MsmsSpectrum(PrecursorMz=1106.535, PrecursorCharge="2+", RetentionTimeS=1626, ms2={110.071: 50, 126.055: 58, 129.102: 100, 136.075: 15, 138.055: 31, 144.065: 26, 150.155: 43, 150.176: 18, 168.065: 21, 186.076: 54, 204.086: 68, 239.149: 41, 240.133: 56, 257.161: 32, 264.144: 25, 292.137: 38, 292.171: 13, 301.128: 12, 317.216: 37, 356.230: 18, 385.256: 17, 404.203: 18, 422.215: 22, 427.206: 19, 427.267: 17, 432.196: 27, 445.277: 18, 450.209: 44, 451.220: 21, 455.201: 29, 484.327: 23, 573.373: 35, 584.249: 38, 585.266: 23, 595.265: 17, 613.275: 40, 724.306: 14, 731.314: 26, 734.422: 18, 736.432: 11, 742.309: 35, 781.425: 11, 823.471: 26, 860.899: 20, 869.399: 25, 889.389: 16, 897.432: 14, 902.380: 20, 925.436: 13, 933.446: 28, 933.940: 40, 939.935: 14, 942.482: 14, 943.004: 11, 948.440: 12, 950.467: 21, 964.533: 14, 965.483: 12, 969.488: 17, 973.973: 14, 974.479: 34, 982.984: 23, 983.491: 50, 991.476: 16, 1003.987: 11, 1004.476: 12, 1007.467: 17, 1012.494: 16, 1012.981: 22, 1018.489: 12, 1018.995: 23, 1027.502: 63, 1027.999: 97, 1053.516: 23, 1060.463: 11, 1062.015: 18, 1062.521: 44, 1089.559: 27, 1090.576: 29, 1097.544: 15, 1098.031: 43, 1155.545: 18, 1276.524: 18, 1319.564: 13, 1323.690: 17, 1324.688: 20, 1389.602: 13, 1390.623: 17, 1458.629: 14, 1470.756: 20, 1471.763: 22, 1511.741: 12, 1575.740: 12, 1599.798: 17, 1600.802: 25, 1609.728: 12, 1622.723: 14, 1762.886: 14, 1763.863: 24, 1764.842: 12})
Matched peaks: 317.22 y3 | 445.28 y4 | 573.37 y5 | 736.43 y6 | 823.47 y7 | 1323.69 y12 | 1470.76 y13 | 1599.80 y14 | 1762.89 y15 | 950.47 y16++ | 1027.50 y18++ | 450.21 b5 | 613.28 b6 | 742.31 b7 | 889.39 b8 | 1060.46 b10 | 1276.52 b12 | 1389.60 b13 | 948.44 b17++ | 1012.49 b18++ | 1062.02 b19++ | 427.27 y4-H2O | 1018.49 y18-H2O++ | 1019.00 y18-NH3++ | 1062.52 y19-NH3++ | 432.20 b5-H2O | 595.27 b6-H2O | 724.31 b7-H2O | 1458.63 b14-H2O | 939.94 b17-NH3++ | 1053.52 b19-NH3++ | 422.22 a5 | 1097.54 parent-H2O++ | 1098.03 parent-NH3++ | 356.23 int. QKV | 385.26 int. KQK | 455.20 int. PGHY | 484.33 int. KQKV | 584.25 int. PGHYE | 731.31 int. PGHYEF | 110.07 Imm-H | 136.08 Imm-Y | 1028.00 y18++ iso1 | 1324.69 y12 iso1 | 1471.76 y13 iso1 | 1600.80 y14 iso1
Sequence: ASPGHYEFGNSELSYKQKVA (prob. 0.99)
Modifications: none; Bonds covered: 15 of 19; Protein: PDZ and LIM domain protein 3 isoform X1 (LOC103517780, A0A1S3DG36); Location: 203-222; Observed mass: 2211.055 Da

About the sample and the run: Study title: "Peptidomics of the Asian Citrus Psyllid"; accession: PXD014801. Biological source: Diaphorina citri. The workflow contained no protease digestion step. What were the spectra measured on? Orbitrap Fusion Lumos.